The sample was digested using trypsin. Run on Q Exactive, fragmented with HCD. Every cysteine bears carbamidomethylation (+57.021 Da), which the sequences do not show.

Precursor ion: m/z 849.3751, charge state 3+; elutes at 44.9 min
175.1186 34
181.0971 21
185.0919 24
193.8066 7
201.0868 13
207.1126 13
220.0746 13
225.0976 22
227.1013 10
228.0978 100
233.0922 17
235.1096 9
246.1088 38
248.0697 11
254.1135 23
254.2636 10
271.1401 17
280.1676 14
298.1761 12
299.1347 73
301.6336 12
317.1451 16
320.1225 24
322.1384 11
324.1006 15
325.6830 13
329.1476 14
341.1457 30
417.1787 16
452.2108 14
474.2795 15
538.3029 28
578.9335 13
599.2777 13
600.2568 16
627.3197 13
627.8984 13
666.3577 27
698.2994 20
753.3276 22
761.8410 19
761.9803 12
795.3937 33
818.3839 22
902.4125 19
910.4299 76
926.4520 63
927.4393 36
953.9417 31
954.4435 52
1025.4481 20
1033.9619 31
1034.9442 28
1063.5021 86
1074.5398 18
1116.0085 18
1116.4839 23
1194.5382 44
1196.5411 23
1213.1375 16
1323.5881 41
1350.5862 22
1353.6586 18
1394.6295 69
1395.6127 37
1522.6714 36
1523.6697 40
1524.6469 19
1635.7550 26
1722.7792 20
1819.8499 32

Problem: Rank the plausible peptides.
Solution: SASAYCSPSLQAEMHMEQSLYR
Probability correct: 99%

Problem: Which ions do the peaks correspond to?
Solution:
175.12  y1
185.09  internal SP
201.09  internal AE
207.11  internal AY-CO
220.07  internal CS-CO
228.10  b3-H2O
235.11  internal AY
246.11  b3
248.07  internal CS
280.17  internal PSL-H2O
298.18  internal PSL
299.13  b4-H2O
317.15  b4
322.14  internal SAY
324.10  internal YC
329.15  internal QAE
538.30  y4
666.36  y5
753.33  y12-NH3 2+
761.84  y12 2+
795.39  y6
818.38  y13 2+
910.43  y15 2+
926.45  y7
953.94  y16 2+
954.44  y16 2+ M+1
1025.45  y17-NH3 2+
1033.96  y17 2+
1063.50  y8
1194.54  y9
1323.59  y10
1394.63  y11
1522.67  y12
1523.67  y12 M+1
1635.76  y13
1722.78  y14
1819.85  y15

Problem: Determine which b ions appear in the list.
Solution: b3 and b4.

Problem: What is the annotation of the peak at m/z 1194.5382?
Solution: m/z 1194.5382 is identified as y9, representing the last 9 residues (MHMEQSLYR), charge 1+.

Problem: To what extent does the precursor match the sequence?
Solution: The calculated m/z is 849.3751, so the error is 0.0 ppm.

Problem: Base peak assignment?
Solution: The annotation at m/z 228.0978 is b3-H2O, which stands for the first 3 residues (SAS), charge 1+ after loss of water.